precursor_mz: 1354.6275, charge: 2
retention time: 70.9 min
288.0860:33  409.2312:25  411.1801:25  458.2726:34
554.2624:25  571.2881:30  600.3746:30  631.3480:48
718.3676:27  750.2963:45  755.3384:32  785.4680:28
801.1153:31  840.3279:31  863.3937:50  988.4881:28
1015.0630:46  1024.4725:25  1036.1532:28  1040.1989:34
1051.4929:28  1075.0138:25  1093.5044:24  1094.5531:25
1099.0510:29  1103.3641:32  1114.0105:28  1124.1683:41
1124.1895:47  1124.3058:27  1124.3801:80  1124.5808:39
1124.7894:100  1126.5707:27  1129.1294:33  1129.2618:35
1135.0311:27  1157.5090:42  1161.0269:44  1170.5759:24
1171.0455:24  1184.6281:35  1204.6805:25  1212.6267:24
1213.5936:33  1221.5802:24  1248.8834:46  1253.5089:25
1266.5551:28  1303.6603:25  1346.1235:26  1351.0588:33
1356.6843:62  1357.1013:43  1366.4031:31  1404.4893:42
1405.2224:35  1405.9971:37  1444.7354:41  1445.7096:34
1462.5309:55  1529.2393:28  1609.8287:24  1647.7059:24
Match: ADDTFEALC(+57.02)IEPFSSPPELPDVMK (prob. 35%); else EC(+57.02)GKAFC(+57.02)DSSSLIQHM(+15.99)RIHTGEK selected as M+1 (prob. 15%); else anything else (prob. 50%)
The evidence is split between these peptides.
Observed mass: 2707.240 Da
Assignments (best match):
571.29 y5-H2O
750.30 b7
863.39 b8
1094.55 y10-H2O
1346.12 precursor-NH3(2+)

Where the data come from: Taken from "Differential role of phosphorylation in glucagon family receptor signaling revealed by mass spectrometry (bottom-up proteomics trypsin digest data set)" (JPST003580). The sample was obtained from Homo sapiens. Conditions of this sample: strain: FreeStyle 293-F; material: cells; treatment: biotinylated GCGR agonist; dose: 1 µM; time: 10 min. Digestion: trypsin.